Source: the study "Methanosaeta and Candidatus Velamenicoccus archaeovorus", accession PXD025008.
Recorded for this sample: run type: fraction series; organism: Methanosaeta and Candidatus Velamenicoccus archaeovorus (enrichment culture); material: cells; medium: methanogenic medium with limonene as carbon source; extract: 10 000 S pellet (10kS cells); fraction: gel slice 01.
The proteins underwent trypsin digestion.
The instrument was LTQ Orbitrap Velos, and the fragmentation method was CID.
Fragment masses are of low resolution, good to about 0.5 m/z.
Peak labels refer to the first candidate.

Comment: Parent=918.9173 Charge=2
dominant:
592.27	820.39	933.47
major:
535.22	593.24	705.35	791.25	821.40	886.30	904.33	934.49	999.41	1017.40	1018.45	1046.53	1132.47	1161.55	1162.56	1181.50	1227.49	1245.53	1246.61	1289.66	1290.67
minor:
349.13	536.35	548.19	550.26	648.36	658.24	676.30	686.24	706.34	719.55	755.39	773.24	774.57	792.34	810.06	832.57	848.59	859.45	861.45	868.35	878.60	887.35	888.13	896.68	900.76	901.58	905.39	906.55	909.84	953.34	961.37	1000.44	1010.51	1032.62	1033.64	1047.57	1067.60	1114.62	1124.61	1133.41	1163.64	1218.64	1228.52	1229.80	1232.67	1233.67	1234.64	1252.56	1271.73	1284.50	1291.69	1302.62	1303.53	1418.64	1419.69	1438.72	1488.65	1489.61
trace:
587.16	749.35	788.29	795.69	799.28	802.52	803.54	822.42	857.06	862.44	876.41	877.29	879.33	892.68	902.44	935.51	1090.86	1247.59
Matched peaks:
592.27: y6
820.39: y8
933.47: y9
1245.53: b12
904.33: b9
705.35: y7
1161.55: y11
1289.66: y13
1017.40: b10
934.49: y9 isotope
821.40: y8 isotope
1046.53: y10
886.30: b9-18
1132.47: b11
593.24: y6 isotope
1162.56: y11 isotope
1246.61: b12 isotope
535.22: y5
1290.67: y13 isotope
1018.45: b10 isotope
999.41: b10-18
791.25: b8
1227.49: b12-18
905.39: b9 isotope
810.06: y16^2+
773.24: b8-18
1133.41: b11 isotope
774.57: y15^2+
1418.64: y14
887.35: b9-18 isotope
1302.62: b13
1047.57: y10 isotope
706.34: y7 isotope
1419.69: y14 isotope
1228.52: b12-18 isotope
1232.67: y12
1000.44: b10-18 isotope
676.30: b7
658.24: b7-18
1488.65: b15
1303.53: b13 isotope
792.34: b8 isotope
1233.67: y12 isotope
349.13: y3
1284.50: b13-18
1489.61: b15 isotope
536.35: y5 isotope
548.19: b5
876.41: a9
587.16: b6-18
Leading candidate: SMAEEGADIIDIGGESSR
Probability: 0.99
Alternative assignments: -
Molecular formula: C73H121N21O32S; Monoisotopic mass: 1835.8207 Da; Precursor error: -0.4 ppm; Bond coverage: 13 of 17; Precursor neutral mass: 1835.820 Da